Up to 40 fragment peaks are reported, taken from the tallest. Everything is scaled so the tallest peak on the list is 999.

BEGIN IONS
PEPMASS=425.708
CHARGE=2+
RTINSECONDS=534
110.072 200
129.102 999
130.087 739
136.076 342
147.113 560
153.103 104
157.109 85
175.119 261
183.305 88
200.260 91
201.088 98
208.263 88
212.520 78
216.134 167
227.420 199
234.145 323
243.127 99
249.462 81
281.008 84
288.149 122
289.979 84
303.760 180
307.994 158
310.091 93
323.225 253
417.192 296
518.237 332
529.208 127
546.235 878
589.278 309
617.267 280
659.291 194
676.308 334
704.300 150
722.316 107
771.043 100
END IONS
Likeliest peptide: RMEEASK
P(correct): 99%
PTMs: none
Share of listed intensity explained: 66%
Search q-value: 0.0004
Precursor neutral mass: 849.401 Da
Residues the ladder does not order: R1-M2
Fragment ions: 129.102 y1-H2O, 546.235 b4, 130.087 y1-NH3, 147.113 y1, 676.308 a6, 518.237 a4, 234.145 y2, 589.278 a5, 417.192 b3, 617.267 b5, 216.134 y2-H2O, 704.300 b6, 529.208 b4-NH3, 288.149 b2, 201.088 internal EA

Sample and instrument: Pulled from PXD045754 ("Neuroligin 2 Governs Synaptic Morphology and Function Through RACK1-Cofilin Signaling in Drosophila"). The origin of the sample is Drosophila melanogaster. Sample details: extract: affinity pull-down. Cleaved with trypsin. The instrument was Q Exactive, and the fragmentation method was HCD.